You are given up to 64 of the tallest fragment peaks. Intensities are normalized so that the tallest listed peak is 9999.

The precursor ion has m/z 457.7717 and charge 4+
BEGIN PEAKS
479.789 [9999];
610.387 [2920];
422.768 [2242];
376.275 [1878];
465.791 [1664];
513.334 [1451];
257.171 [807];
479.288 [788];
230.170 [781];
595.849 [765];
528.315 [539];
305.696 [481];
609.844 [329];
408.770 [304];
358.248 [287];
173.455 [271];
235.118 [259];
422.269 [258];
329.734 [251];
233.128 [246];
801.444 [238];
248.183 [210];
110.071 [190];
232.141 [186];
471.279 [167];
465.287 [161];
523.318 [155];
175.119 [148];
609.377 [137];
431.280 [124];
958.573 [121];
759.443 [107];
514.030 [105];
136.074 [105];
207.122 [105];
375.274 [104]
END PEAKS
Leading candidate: (tmt)-AK(tmt)GENPYPHK(tmt), 0.99
Mods: a TMT 6/10/11-plex tag on the N-terminus, a TMT 6/10/11-plex tag on K2 and a TMT 6/10/11-plex tag on K10; Monoisotopic mass: 1827.0612 Da; Mass error: -1.9 ppm; Bonds covered: 8 of 9; Precursor neutral mass: 1827.058 Da
Peak labels: 376.275 is y1, 513.334 is y2, 257.171 is y2(2+), 610.387 is y3, 305.696 is y3(2+), 329.734 is b2(2+), 358.248 is b3(2+), 422.768 is b4(2+), 958.573 is b5, 479.789 is b5(2+), 528.315 is b6(2+), 609.844 is b7(2+), 471.279 is b5-17(2+), 207.122 is int PH-28, 235.118 is int PH, 110.071 is immonium H, 136.074 is immonium Y, 230.170 is tag ion

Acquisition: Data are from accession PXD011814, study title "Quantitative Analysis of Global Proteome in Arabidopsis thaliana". Sample organism: Arabidopsis thaliana. Recorded for this sample: material: seedling. The digesting enzyme was trypsin. Note that the data were acquired on Q Exactive with HCD fragmentation.